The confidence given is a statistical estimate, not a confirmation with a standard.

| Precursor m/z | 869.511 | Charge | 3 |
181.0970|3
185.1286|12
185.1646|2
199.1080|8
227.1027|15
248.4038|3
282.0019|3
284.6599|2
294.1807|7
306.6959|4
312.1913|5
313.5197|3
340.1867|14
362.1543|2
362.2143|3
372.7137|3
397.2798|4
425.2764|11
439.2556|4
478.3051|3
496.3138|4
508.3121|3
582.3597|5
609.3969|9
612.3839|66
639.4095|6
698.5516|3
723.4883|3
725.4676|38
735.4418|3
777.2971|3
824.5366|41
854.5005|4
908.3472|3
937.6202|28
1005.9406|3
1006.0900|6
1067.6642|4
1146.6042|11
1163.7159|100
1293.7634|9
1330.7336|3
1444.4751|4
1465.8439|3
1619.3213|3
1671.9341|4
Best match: AIIPTLITLSQYEPELVLPVLQR
ID confidence: probable
Monoisotopic mass: 2605.5095 Da; Matched intensity: 80%; Protein: Pre-rRNA-processing protein RIX1 (RIX1, P38883); Organism: Saccharomyces cerevisiae; Precursor neutral mass: 2605.511 Da; Stretches of unproven order: A1-I2, I3-T5, I7-E13, P14-E15, P19-R23
Fragment matches: 1163.7159 is y10 | 612.3839 is y5 | 824.5366 is y7 | 725.4676 is y6 | 937.6202 is y8 | 227.1027 is internal-EP | 340.1867 is internal-PEL | 185.1286 is b2 | 425.2764 is internal-IIPT | 609.3969 is b6 | 199.1080 is internal-PT | 294.1807 is internal-IPT-H2O | 639.4095 is internal-PTLITL | 312.1913 is internal-IPT | 582.3597 is y10^2 | 306.6959 is y5^2 | 496.3138 is b5 | 439.2556 is internal-PELV | 181.0970 is internal-PT-H2O | 478.3051 is b5-H2O

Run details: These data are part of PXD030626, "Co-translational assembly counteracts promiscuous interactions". The sample originates from Saccharomyces cerevisiae. The study asks whether structural motifs in yeast nucleoporins drive co-translational assembly of nuclear pore subcomplexes. Quantitative mass spectrometry of StrepII-tagged Nsp1 pull-downs compared complex composition between Nup57 wild-type and Nup57 mutant strains (alpha-beta domain deletion and CCS1 chimeras with Nup82). Conditions of this sample: material: affinity pull-down eluate. Protease: trypsin. These spectra were measured on Orbitrap Fusion Lumos. Fragment m/z values are singly charged equivalents where a charge could be assigned, and as recorded otherwise.